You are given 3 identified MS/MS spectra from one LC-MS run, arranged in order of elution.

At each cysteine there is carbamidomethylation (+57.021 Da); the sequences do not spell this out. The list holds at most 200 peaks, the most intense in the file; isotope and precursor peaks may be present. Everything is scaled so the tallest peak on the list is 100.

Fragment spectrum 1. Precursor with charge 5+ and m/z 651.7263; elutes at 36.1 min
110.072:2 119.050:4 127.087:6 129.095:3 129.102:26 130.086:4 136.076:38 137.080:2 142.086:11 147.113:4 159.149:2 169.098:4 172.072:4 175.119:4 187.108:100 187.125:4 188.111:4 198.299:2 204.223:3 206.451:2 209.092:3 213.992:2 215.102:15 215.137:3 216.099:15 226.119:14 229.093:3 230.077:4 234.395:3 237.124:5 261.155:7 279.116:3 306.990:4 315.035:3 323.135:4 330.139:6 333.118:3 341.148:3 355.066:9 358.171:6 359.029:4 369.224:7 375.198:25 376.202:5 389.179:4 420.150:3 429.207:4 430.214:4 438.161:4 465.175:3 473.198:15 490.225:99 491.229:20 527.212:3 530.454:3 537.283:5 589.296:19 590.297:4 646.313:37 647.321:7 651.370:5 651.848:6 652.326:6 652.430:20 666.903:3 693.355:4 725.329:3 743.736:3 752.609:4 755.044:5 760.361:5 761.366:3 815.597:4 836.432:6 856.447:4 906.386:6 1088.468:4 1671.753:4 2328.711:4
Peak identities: y1 +K (147.113); y2 +N (261.155); y3 +N (375.198); y4 +D (490.225); y5 +V (589.296); y6 +G (646.313); y7 +N (760.361); b2 +DV (215.102); y1-H2O (129.102); y1-NH3 (130.086); y3-NH3 (358.171); y4-NH3 (473.198); y8-NH3 (906.386); b5-NH3 (527.212); a2 (187.108); internal NG (172.072); internal TN (216.099); internal NN (229.093); internal DN (230.077); internal TNN (330.139); internal VTNN (429.207); imm H (110.072); imm Y (136.076); imm Y 13C (137.080); a2 13C (188.111); y3 13C (376.202); y4 13C (491.229); y5 13C (590.297); y6 13C (647.321); y7 13C (761.366)
Possible identities:
  DVTNNVHYENYRSRKLAAVTYNGVDNNK [0.90]
Mods: none
Formula: C139H216N44O47
Precursor error: +2.7 ppm
Source protein: Septin-7 (SEPTIN7, Q16181)
Location: 299-326

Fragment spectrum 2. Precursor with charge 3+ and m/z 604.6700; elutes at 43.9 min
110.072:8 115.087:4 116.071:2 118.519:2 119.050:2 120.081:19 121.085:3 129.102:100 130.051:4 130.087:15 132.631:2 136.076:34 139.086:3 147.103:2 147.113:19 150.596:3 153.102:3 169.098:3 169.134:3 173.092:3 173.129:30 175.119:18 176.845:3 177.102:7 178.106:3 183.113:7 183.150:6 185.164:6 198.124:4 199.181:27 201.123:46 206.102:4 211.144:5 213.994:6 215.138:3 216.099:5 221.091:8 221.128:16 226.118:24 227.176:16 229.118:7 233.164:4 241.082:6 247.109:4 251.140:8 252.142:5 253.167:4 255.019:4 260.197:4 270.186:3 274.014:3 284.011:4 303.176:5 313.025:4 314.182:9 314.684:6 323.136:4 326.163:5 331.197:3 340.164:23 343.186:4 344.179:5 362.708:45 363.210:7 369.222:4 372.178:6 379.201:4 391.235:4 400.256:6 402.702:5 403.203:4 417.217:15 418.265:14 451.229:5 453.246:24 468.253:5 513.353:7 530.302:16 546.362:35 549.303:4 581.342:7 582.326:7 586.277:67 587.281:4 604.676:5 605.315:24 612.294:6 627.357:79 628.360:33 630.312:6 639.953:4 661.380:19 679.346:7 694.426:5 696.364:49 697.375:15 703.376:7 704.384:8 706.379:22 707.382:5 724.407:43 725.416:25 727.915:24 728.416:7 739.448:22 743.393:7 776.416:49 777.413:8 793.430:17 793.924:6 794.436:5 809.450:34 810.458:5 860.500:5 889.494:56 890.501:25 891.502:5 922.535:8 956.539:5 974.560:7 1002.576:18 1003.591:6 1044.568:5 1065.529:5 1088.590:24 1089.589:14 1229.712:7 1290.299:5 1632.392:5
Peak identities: y1 +K (147.113); y2 +I (260.197); y4 +GT (418.265); y5 +K (546.362); y6 +D (661.380); y6++ (331.197); y7 +D (776.416); y8 +I (889.494); y9 +L (1002.576); y11 +NL (1229.712); y13++ +PQ (727.915); b2 +DL (229.118); b5 +KPQ (582.326); b6 +N (696.364); b7 +L (809.450); b8 +L (922.535); y1-H2O (129.102); y1-NH3 (130.087); y4-H2O (400.256); b6-NH3 (679.346); a2 (201.123); internal PQNL (453.246); internal KPQN (468.253); y13++ 13C (728.416); y7 13C (777.413); b7 13C (810.458); y8 13C (890.501); y8 13C2 (891.502)
Possible identities:
  DLKPQNLLIDDKGTIK isolated at M+1 [0.90]
Mods: none
Formula: C80H139N21O26
Source protein: Cyclin-dependent kinase 1 (CDK1, P06493)
Location: 128-143

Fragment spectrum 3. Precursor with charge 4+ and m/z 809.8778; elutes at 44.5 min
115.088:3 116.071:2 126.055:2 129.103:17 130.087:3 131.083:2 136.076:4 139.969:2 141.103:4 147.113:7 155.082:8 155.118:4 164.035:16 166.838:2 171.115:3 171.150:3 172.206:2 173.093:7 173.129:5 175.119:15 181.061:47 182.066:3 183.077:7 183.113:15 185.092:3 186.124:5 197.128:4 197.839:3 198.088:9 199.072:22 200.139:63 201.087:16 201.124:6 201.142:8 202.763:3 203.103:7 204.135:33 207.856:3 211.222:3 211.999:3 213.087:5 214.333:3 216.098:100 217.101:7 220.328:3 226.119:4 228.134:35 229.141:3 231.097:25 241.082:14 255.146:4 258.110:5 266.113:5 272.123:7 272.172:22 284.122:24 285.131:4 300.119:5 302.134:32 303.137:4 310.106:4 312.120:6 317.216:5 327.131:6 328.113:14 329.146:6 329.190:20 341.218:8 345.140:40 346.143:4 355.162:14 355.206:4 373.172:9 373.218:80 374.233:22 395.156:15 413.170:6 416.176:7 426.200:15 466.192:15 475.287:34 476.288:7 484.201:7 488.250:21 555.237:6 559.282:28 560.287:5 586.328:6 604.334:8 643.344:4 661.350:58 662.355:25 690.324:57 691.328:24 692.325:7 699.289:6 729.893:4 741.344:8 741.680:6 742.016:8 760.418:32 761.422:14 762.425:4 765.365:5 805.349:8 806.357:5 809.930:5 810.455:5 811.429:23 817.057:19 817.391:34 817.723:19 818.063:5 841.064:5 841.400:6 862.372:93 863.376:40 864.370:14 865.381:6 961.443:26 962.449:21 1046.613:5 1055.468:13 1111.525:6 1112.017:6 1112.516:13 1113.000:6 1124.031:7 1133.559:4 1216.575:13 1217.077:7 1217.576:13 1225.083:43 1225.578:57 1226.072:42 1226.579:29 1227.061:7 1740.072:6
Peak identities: y1 +R (175.119); y2 +P (272.172); y3 +T (373.218); y4 +D (488.250); y5 +A (559.282); y6 +M (690.324); y7 +D (805.349); y8 +G (862.372); y9 +V (961.443); b2 +PQ (226.119); b24++ (1216.575); y2-NH3 (255.146); y3-H2O (355.206); internal AEA (272.123); internal EAT-H2O (284.122); internal EAT (302.134); internal SQE-H2O (327.131); internal QEA (329.146); internal SQE (345.140); internal AEAT (373.172); internal SQEA (416.176); internal EAT 13C (303.137); internal SQE 13C (346.143); y5 13C (560.287); y6 13C (691.328); y6 13C2 (692.325); y7 13C (806.357); y8 13C (863.376); y9 13C (962.449); b24++ 13C (1217.077); b24++ 13C2 (1217.576)
Possible identities:
  PQPPVAEATPRSQEATEAAPSCVGDMADTPR [0.90]
Mods: only the fixed ones
Formula: C133H214N40O50S2
Precursor error: -1.6 ppm
Source protein: Septin-9 (SEPTIN9, Q9UHD8)
Location: 227-257

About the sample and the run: Organism(s): Homo sapiens. Enzymatic digestion was performed using trypsin. Which fragmentation method? HCD.